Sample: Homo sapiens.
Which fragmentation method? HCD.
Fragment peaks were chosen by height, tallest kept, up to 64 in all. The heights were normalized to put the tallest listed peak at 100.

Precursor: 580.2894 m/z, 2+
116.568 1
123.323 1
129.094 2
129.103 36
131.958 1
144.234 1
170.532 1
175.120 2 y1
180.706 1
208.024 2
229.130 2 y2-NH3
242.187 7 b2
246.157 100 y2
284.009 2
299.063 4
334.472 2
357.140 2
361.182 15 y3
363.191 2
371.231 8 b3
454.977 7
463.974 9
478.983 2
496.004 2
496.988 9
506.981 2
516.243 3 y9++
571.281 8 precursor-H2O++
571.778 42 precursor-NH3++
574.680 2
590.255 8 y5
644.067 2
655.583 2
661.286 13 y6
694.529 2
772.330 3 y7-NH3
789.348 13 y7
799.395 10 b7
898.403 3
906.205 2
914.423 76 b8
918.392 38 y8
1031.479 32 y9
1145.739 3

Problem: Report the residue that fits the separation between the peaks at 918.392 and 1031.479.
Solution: Gap 113.087: leucine or isoleucine (L/I), residue mass 113.084.

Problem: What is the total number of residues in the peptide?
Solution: The peptide has 10 residues.

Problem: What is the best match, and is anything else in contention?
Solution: KLEQANDDAR (confident)

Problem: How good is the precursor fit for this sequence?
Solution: The deviation from the calculated m/z of 580.2887 is +1.1 ppm.

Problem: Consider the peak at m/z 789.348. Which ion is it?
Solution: What appears at m/z 789.348 is y7, namely the last 7 residues (QANDDAR), charge 1+.

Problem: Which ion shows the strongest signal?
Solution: m/z 246.157 is identified as y2, representing the last 2 residues (AR), charge 1+.